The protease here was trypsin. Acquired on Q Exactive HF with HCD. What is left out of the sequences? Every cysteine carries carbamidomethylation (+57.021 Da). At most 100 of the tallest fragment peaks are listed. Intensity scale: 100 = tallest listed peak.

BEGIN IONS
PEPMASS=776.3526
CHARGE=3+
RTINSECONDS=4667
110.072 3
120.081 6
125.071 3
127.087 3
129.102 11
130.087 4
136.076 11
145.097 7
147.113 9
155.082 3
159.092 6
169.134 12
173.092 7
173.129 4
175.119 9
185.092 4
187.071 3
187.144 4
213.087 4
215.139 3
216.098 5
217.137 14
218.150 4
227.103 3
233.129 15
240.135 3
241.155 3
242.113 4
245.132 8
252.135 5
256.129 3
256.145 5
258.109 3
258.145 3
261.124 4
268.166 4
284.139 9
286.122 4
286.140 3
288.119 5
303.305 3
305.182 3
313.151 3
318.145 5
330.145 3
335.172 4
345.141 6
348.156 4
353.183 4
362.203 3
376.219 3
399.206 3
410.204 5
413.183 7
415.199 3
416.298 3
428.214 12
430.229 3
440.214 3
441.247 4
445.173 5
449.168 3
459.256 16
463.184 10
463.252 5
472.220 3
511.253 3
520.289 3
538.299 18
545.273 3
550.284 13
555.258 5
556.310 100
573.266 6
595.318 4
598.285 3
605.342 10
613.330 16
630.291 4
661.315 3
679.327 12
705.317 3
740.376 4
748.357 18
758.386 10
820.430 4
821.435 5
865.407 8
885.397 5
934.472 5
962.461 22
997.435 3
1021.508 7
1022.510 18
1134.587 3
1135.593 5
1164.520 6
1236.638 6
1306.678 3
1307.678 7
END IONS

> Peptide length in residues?
Residue count: 23.

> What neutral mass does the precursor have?
The value is 2326.036 Da, the product of (m/z − 1.00728) and 3.

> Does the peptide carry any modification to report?
Yes, the peptide bears deamidation on N3.

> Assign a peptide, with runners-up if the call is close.
TAN[Deamidated]GIADTGTPYSDPWESSSAAK [99%]

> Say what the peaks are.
{"y1": 147.113, "y2": 218.150, "y3^2": 145.097, "y4": 376.219, "y5": 463.252, "y6": 550.284, "y7": 679.327, "y8": 865.407, "y9": 962.461, "y11": 1164.520, "b2": 173.092, "b3": 288.119, "b4": 345.141, "y1-18": 129.102, "y1-17": 130.087, "y7-18": 661.315, "b2-18": 155.082, "b5-18": 440.214, "b6-18": 511.253, "b10-18": 885.397, "int GTP": 256.129, "int N[Deamidated]GI": 286.140, "int PYS-18": 330.145, "int PYS": 348.156, "int PWE": 413.183, "int PYSD": 463.184, "imm Y": 136.076, "imm W": 159.092}

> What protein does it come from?
Radial spoke head protein 4 homolog A (Rsph4a, Q8BYM7), residues 112 to 134.

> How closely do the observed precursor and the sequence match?
From the calculated m/z, 776.3485, an error of +5.3 ppm follows.